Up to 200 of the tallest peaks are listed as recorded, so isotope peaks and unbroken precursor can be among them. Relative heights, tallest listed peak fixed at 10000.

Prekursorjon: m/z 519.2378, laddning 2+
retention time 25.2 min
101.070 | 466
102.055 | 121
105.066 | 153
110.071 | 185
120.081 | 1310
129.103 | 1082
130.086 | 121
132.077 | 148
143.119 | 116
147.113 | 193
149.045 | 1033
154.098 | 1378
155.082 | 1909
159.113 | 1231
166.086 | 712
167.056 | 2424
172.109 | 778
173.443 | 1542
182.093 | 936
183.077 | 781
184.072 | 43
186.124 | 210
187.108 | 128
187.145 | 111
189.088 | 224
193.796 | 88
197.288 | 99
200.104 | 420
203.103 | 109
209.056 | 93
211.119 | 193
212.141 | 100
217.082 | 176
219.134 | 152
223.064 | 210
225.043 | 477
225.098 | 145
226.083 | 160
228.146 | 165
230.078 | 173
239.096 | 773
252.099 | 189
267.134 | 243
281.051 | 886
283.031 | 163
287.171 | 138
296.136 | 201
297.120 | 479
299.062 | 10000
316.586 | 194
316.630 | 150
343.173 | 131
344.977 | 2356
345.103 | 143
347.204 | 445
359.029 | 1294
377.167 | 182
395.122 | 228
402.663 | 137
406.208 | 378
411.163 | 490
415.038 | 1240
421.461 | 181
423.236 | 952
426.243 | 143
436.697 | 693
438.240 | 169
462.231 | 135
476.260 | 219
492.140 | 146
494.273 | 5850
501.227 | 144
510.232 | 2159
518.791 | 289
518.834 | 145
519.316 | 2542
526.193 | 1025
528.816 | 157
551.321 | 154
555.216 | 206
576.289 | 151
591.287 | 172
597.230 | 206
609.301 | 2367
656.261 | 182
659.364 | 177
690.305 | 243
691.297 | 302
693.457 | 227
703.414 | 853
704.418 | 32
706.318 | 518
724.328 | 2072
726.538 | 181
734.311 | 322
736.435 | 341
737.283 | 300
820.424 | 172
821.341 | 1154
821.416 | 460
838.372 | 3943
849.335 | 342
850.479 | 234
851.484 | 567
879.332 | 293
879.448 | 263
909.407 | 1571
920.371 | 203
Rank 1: QANDDARTF 99%
Modified residues: none
Molecular formula: C42H64N14O17
Intensity explained: 42%
Bonds covered: 8 of 8
Protein: Trafficking protein particle complex subunit 5 (TRAPPC5, Q8IUR0)
Taxon: Homo sapiens
Fragment assignments: 494.27 = y(4)+; 838.37 = y(7)+; 609.30 = y(5)+; 510.23 = parent-H2O++; 724.33 = y(6)+; 909.41 = y(8)+; 120.08 = Imm-F; 821.34 = y(7)-NH3+; 526.19 = b(5)-H2O+; 423.24 = y(3)+; 182.09 = b(2)-H2O+; 183.08 = b(2)-NH3+; 172.11 = a(2)+; 166.09 = y(1)+; 436.70 = b(8)++; 706.32 = y(6)-H2O+; 411.16 = b(4)-H2O+; 297.12 = b(3)-NH3+; 101.07 = a(1)+; 200.10 = b(2)+; 406.21 = y(3)-NH3+; 267.13 = y(2)+; 476.26 = y(4)-H2O+; 597.23 = b(6)-H2O+; 296.14 = b(3)-H2O+; 377.17 = b(7)-H2O++; 230.08 = ND internal; 591.29 = y(5)-H2O+; 228.15 = AR internal; 345.10 = NDD internal; 343.17 = DAR internal

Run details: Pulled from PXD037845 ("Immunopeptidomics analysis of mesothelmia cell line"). Sample organism: Homo sapiens. Digestion: none; peptides measured without protease treatment. Note that the instrument was Orbitrap Fusion.